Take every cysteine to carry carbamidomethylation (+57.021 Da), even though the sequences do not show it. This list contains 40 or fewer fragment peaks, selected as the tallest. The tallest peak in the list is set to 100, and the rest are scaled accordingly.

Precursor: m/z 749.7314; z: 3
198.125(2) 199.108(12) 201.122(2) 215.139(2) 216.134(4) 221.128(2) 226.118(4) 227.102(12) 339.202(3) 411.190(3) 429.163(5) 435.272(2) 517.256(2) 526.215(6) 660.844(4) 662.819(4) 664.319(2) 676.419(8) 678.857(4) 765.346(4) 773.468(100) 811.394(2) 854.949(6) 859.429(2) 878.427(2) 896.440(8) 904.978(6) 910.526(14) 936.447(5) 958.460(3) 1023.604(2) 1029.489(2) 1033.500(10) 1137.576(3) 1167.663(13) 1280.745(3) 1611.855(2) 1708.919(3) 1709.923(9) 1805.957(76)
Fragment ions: 435.27 (y3 +LFR); 676.42 (y6 +GAL); 773.47 (y7 +P); 910.53 (y8 +H); 1023.60 (y9 +L); 1167.66 (y11 +GS); 1280.75 (y12 +L); 1611.86 (y15 +SED); 1708.92 (y16 +P); 854.95 (y16 2+); 1805.96 (y17 +P); 216.13 (b2 +SK); 198.13 (b2-H2O); 199.11 (b2-NH3); 201.12 (internal SL); 226.12 (internal PGA); 227.10 (internal PE); 339.20 (internal PGAL); 411.19 (internal EPPS); 429.16 (internal PSED); 526.22 (internal PPSED)
Best candidate: SKPEPPSEDLGSLHPGALLFR
Assignment confidence: confident
Modified residues: none | Elemental formula: C101H159N27O31 | Mass error: +1.3 ppm | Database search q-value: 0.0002 | Taxon: Homo sapiens

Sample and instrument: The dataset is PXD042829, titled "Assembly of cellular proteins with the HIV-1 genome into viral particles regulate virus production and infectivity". This sample is of Homo sapiens origin. Conditions of this sample: strain: SupT1; material: Flag immunoprecipitate from cell lysate. Enzyme: trypsin. The peptides were measured on Q Exactive. Note that fragments of known charge are reported as if singly charged.